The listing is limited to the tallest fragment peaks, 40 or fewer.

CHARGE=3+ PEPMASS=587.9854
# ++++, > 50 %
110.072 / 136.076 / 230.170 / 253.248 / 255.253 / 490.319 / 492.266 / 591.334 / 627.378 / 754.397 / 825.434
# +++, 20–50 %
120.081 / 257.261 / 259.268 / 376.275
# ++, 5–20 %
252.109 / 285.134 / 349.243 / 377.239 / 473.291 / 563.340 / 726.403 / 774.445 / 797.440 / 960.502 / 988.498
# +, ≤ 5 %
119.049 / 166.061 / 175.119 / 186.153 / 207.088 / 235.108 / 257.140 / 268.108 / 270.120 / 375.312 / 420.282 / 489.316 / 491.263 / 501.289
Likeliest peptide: (tmt)-FDVYAYFHNK(tmt)
Confidence in the match: very high
Formula: C80[13C]8H122N16[15N]2O20; Mass error: +2.9 ppm; Bonds covered: 9 of 9; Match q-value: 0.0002; Residues whose order the peaks leave open: none
Explained peaks:
376.275	y1
490.319	y2
627.378	y3
774.445	y4
377.239	b1
492.266	b2
591.334	b3
754.397	b4
825.434	b5
988.498	b6
473.291	y2-NH3
349.243	a1
563.340	a3
726.403	a4
797.440	a5
960.502	a6
235.108	internal YA
252.109	internal HN
257.140	internal FH-CO
285.134	internal FH
110.072	immonium H
120.081	immonium F
136.076	immonium Y
230.170	cleaved tag

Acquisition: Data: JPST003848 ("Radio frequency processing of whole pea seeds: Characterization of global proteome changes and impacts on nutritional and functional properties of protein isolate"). The sample analysed here came from Lathyrus oleraceus subsp. oleraceus. Conditions of this sample: material: seed protein isolate. Protease: trypsin. The experiment used Q Exactive as its mass spectrometer.